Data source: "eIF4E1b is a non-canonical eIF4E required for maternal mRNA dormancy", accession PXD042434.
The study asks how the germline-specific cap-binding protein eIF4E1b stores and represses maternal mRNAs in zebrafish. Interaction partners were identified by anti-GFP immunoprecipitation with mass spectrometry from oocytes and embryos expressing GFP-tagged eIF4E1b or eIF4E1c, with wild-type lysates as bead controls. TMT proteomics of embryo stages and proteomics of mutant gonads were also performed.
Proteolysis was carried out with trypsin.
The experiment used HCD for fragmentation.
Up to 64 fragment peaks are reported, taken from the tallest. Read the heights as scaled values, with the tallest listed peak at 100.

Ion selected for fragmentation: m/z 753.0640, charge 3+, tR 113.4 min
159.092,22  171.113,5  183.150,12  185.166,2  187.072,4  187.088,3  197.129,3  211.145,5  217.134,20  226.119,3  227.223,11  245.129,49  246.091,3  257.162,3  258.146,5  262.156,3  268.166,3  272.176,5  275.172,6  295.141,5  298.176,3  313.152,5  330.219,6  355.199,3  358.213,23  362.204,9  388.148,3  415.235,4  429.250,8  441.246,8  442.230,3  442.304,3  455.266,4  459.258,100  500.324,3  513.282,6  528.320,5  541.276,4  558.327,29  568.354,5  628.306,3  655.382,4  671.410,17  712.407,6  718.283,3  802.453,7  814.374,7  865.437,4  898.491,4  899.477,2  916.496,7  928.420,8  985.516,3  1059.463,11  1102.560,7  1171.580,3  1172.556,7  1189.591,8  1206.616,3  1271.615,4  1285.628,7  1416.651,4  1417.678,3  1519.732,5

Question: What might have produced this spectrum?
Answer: AVPFIPISGWSGENMIVPSQK
Certainty: very strong

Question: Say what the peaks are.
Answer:
- y4, 459.258
- int. PF, 245.129
- y5, 558.327
- int. PFI, 358.213
- imm W, 159.092
- int. PF-CO, 217.134
- y6, 671.410
- int. IP-CO, 183.150
- y3, 362.204
- y4-H2O, 441.246
- y11, 1189.591
- y8, 916.496
- y11-NH3, 1172.556
- y10, 1102.560
- y7, 802.453
- y2, 275.172
- b2, 171.113
- int. IP, 211.145
- int. PSQ-H2O, 295.141
- b5, 528.320
- int. PSQ, 313.152
- int. PFIPI, 568.354
- y14, 1519.732
- y2-NH3, 258.146
- b4, 415.235
- int. PISGW, 541.276
- int. PFIPIS, 655.382
- int. PFIP, 455.266
- y8-H2O, 898.491
- int. GE, 187.072
- y16(2+), 865.437
- int. PIS, 298.176
- int. PISGWS, 628.306
- y2-H2O, 257.162
- y11-H2O, 1171.580
- y4-NH3, 442.230
- int. PISG, 355.199
- int. VP, 197.129
- a5, 500.324
- b3, 268.166
- int. SGEN, 388.148
- int. NM, 246.091

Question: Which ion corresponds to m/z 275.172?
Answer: The peak at m/z 275.172 is y2: the last 2 residues (QK), charge 1+.

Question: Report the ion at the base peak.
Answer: Peak at m/z 459.258, assigned y4: the last 4 residues (PSQK), charge 1+.

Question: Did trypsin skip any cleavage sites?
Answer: No, none.